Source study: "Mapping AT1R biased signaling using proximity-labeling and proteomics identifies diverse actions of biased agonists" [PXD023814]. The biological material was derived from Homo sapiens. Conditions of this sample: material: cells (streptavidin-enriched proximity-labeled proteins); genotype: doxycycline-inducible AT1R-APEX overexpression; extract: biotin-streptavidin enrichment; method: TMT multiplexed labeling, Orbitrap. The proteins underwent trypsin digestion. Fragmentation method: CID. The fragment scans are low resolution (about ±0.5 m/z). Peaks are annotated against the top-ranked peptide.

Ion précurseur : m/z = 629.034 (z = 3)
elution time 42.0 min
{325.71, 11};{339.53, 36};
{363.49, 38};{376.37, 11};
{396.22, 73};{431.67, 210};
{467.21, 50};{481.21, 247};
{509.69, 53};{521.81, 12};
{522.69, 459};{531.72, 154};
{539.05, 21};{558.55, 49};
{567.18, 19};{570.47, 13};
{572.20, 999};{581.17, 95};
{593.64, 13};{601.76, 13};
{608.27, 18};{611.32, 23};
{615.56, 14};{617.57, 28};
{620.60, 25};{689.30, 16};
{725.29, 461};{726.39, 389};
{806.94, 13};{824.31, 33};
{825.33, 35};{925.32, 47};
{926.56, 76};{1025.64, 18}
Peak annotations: y7 = 725.29; y8 = 824.31; y9 = 925.32; b7++ = 431.67; b9++ = 531.72; b10++ = 581.17; y6-NH3 = 611.32; a3 or b8++ = 481.21; b10-H2O++ or b10-NH3++ = 572.20
First choice: [TMT6plex]-AAHPALAVTVPGPAEVR [0.99]
Mods: a TMT 6/10/11-plex tag on the N-terminus
Chemical formula: C82[13C]4H142N23[15N]O23
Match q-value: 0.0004
From protein: USP6 N-terminal-like protein (USP6NL, Q92738)
Location: 510-526
Order taken from the database: A1-A7, P11-R17